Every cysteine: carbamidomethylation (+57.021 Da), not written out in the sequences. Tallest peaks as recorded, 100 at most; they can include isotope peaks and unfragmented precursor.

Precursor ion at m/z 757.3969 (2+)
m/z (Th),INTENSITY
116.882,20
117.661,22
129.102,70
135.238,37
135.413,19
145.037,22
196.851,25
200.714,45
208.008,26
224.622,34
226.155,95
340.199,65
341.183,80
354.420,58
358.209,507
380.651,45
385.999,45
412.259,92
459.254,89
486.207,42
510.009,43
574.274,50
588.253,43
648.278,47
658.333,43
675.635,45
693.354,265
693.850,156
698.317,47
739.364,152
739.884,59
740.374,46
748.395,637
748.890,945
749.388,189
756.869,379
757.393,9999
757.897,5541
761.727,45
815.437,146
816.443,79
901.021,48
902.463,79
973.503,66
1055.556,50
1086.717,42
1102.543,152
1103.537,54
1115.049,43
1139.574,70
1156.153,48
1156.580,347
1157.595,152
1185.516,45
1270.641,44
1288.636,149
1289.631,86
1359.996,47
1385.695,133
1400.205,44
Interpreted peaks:
ion	m/z
y3 +PNK	358.209
y4 +T	459.254
y10	1102.543
y12 +SV	1288.636
y13 +P	1385.695
y13 2+	693.354
b2 +KP	226.155
b4 +SV	412.259
b10	1055.556
b11 +T	1156.580
y1-H2O	129.102
y3-H2O	340.199
y3-NH3	341.183
y12-H2O	1270.641
b7-H2O	739.364
b11-NH3	1139.574
prec-H2O 2+	748.395
prec-NH3 2+	748.890
prec 2+	757.393
y13 2+ isotope	693.850
prec-NH3 2+ isotope	749.388
prec 2+ isotope	757.897
y10 isotope	1103.537
y12 isotope	1289.631
Sequence: KPSVSEEVQATPNK
Confidence: 90%
Formula: C64H108N18O24 | Theoretical neutral mass: 1512.7784 Da | Matched intensity: 90% | Residues whose order the peaks leave open: S3-V4, S5-A10, P12-K14

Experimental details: Experimental condition: run type: standard. Ions fragmented via HCD. Material: synthetic peptides.